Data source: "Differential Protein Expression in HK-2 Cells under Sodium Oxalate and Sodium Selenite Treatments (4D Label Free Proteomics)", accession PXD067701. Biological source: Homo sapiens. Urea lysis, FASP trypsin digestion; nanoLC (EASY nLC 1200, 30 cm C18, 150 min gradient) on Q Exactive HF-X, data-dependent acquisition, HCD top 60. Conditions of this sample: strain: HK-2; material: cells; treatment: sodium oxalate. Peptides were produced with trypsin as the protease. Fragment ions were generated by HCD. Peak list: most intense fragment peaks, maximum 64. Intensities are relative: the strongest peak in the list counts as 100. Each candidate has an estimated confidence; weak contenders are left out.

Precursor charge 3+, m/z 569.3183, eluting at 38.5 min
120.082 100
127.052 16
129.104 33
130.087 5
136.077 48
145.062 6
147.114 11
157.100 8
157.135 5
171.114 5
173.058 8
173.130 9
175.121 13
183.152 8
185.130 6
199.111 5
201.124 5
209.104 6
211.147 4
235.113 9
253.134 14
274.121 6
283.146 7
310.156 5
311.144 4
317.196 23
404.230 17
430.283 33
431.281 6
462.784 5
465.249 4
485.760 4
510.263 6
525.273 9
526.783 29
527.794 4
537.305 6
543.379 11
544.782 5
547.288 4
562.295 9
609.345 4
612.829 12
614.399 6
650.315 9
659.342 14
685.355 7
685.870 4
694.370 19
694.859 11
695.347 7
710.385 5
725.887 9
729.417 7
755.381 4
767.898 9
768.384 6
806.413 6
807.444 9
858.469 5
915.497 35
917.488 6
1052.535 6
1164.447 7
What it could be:
1. GVVGPELHEQLLSAEK	0.40
Measured neutral mass: 1704.933 Da
Labelled peaks: 129.104 a2, 130.087 y1-NH3, 147.114 y1, 157.100 b2, 209.104 y4-NH3++, 725.887 y13++, 917.488 y8